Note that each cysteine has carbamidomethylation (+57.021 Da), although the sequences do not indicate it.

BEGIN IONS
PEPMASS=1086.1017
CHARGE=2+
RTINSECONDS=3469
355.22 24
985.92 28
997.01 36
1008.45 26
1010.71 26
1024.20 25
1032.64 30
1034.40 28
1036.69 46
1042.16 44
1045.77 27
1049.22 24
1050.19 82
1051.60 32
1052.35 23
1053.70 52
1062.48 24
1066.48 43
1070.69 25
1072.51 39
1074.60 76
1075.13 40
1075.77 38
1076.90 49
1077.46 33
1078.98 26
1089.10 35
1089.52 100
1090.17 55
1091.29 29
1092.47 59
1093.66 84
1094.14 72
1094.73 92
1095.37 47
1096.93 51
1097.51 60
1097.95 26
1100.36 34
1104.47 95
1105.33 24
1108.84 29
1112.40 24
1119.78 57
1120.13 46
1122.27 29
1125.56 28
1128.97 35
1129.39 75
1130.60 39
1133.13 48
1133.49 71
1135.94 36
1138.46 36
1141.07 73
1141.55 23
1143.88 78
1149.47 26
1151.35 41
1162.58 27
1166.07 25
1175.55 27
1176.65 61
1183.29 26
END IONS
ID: QILVNSNQVTALLSDLSDIK (tentative)
Measured neutral mass: 2170.189 Da
Peak assignments:
355.22 → b3
1074.60 → y10
1076.90 → precursor-H2O 2+
1097.51 → b10
1175.55 → y11

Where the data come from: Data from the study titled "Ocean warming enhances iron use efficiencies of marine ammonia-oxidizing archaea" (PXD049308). Sample: Nitrosopumilus maritimus SCM1. Experimental condition: strain: SCM1; material: whole cells; medium: trace metal clean medium with 1 mM ammonia. The protease used was trypsin. Source instrument: Orbitrap Fusion. Fragments were measured at unit resolution, so match them within 0.5 m/z.